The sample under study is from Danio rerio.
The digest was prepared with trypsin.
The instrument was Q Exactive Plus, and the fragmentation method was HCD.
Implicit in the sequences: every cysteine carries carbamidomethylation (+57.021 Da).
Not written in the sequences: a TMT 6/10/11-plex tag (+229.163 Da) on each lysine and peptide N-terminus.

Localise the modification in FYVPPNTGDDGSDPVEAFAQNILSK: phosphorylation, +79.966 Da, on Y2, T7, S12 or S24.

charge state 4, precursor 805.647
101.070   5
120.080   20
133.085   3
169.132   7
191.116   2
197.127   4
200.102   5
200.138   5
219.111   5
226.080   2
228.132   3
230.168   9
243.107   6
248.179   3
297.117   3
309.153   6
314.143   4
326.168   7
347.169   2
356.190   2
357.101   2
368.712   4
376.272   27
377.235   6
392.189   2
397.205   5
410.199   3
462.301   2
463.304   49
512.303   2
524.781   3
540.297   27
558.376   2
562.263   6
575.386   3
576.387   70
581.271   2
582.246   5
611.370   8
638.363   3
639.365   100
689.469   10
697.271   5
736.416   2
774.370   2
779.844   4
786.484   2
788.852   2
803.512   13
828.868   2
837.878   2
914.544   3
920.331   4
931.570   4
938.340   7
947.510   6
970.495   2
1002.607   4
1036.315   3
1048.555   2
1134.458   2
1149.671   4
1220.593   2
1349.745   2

Checked against b7 at 1048.555 and b9 at 1220.593: S12 fits, no fit for T7. On the basis of b2 at 540.297, b3 at 639.365 and b6 at 947.510, the site that fits is S12, not Y2. y2 at 463.304, y3 at 576.387 and y5 at 803.512: consistent with S12, not with S24. The site is S12, that is, FYVPPNTGDDGS[+79.9663]DPVEAFAQNILSK.

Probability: 99%
Peak identities: [(639.365, "b3"), (576.387, "y3"), (463.304, "y2"), (540.297, "b2"), (376.272, "y1"), (120.080, "imm F"), (803.512, "y5"), (689.469, "y4"), (230.168, "cleaved tag"), (611.370, "a3"), (326.168, "int PVE"), (169.132, "int VP-CO"), (947.510, "b6"), (309.153, "int PPN"), (243.107, "int QN"), (377.235, "b1"), (200.102, "int AQ"), (397.205, "int PVEA"), (219.111, "int AF"), (582.246, "int PPNTGD"), (200.138, "int NI-CO"), (101.070, "imm Q"), (314.143, "int AQN"), (1002.607, "y7"), (197.127, "int VP"), (931.570, "y6"), (1149.671, "y8"), (410.199, "int PPNT"), (914.544, "y6-NH3"), (228.132, "int NI"), (786.484, "y5-NH3"), (191.116, "int AF-CO"), (512.303, "a2"), (1048.555, "b7"), (558.376, "y3-H2O"), (736.416, "b4"), (1220.593, "b9"), (1349.745, "y10"), (356.190, "int QNI"), (347.169, "int FAQ")]